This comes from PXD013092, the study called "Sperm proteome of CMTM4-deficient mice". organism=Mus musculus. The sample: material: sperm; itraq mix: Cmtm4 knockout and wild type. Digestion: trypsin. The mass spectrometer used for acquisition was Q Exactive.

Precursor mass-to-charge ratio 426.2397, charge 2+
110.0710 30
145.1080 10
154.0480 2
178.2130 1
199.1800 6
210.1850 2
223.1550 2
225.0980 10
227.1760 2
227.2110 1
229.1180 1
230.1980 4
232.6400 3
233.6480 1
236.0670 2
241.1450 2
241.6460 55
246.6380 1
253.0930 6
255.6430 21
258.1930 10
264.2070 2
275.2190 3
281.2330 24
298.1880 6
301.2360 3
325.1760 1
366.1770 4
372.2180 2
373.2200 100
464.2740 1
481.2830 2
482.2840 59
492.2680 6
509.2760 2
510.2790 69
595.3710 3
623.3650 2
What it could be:
* EVLHTPR, moderate, 70%
* something else, very weak, 30%
Fragment assignments: 110.0710: immonium H, 229.1180: b2, 246.6380: y4-H2O++, 255.6430: y4++, 373.2200: y3, 492.2680: y4-H2O, 510.2790: y4, 623.3650: y5